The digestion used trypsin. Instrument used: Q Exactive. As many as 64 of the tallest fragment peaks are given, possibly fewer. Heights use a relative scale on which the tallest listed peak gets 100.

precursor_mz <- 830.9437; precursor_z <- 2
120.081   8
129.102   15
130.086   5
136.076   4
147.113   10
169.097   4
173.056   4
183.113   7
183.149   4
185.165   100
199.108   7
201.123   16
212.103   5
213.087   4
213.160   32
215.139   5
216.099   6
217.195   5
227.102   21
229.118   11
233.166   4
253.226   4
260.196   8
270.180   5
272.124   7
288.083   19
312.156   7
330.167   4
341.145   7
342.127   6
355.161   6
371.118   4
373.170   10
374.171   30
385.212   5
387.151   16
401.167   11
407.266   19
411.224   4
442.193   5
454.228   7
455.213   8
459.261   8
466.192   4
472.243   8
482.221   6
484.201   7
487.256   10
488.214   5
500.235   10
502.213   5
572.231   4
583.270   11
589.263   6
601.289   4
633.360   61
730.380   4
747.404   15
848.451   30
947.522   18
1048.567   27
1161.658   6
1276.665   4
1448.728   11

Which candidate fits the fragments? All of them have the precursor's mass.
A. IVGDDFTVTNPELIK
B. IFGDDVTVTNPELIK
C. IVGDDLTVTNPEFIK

Answer: C
Ion types: b and y; matched: 9 for A, 2 for B and 14 for C.

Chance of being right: 99%
Marked peaks:
immonium F	120.081
y1-H2O	129.102
y1-NH3	130.086
y1	147.113
int. GD	173.056
int. TV-H2O	183.113
a2	185.165
int. PE-CO	199.108
int. TV	201.123
int. NP	212.103
b2	213.160
int. LT	215.139
int. TN	216.099
int. PE	227.102
int. DL	229.118
y2	260.196
b3	270.180
int. VGD	272.124
int. GDD	288.083
int. DLT-H2O	312.156
int. DLT	330.167
int. NPE	341.145
int. PEF	374.171
b4	385.212
int. VGDD	387.151
int. GDDL	401.167
y3	407.266
int. TNPE	442.193
a5	472.243
b5-H2O	482.221
int. PEFI	487.256
int. NPEF	488.214
b5	500.235
y5	633.360
y6-NH3	730.380
y6	747.404
y7	848.451
y8	947.522
y9	1048.567
y10	1161.658
y13	1448.728